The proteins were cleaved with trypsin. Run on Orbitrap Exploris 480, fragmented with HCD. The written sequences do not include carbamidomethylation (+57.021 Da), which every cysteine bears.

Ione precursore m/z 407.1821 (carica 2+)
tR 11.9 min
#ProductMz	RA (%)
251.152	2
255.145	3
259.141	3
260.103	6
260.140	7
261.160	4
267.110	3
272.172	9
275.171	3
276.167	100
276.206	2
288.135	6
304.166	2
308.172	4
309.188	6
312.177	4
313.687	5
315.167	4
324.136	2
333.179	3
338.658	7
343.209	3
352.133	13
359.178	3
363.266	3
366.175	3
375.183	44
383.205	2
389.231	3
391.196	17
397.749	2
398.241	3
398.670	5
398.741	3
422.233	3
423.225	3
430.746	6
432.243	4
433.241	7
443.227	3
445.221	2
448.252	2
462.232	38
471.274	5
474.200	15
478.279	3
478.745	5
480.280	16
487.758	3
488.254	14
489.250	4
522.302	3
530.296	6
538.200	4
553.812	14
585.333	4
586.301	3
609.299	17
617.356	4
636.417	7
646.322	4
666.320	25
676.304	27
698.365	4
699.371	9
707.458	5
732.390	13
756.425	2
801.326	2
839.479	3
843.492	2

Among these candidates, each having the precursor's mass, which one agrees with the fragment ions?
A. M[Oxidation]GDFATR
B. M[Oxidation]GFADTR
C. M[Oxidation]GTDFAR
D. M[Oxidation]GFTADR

Candidate B, M[Oxidation]GFADTR.

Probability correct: 99%
Interpreted peaks: 259.141 [y2-NH3], 276.167 [y2], 288.135 [b3-CH4SO], 324.136 [a3], 352.133 [b3], 375.183 [p-CH4SO(2+)], 391.196 [y3], 398.670 [p-NH3(2+)], 462.232 [y4], 474.200 [b5-CH4SO], 538.200 [b5], 609.299 [y5], 666.320 [y6]